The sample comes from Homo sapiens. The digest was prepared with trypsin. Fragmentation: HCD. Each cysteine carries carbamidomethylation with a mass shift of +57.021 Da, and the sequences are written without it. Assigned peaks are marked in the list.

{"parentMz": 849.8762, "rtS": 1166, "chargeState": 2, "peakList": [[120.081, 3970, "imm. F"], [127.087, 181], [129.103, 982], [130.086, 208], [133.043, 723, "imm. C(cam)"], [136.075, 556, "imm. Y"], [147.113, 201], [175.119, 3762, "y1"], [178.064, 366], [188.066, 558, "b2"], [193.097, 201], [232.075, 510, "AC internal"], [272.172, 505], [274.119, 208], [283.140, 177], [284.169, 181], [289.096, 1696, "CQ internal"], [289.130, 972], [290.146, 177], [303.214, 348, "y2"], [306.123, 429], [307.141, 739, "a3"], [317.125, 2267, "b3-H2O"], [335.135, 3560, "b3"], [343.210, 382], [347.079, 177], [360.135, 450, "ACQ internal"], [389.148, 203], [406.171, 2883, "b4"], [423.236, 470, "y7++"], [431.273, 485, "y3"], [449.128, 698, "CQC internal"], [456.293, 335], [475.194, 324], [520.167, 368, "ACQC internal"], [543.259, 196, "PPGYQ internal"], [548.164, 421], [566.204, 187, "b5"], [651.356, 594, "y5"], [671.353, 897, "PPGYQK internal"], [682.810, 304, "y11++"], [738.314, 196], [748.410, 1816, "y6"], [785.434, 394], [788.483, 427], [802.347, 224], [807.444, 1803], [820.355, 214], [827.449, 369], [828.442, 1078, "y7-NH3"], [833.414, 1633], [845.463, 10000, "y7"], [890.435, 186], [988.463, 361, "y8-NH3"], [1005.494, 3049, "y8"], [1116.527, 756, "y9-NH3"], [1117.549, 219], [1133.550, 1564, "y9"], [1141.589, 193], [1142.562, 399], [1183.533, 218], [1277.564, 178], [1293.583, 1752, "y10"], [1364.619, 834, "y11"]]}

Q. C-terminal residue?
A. That is arginine (R).

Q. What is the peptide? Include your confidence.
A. (+43.01)-GSFACQCPPGYQKR
Est. probability: 99%

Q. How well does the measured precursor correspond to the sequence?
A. Error -1.4 ppm vs. calculated m/z 849.8774.

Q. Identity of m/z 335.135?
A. m/z 335.135 = b3; the first 3 residues (GSF), charge 1+.

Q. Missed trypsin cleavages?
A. The missed-cleavage count is 1, with no cut after K13.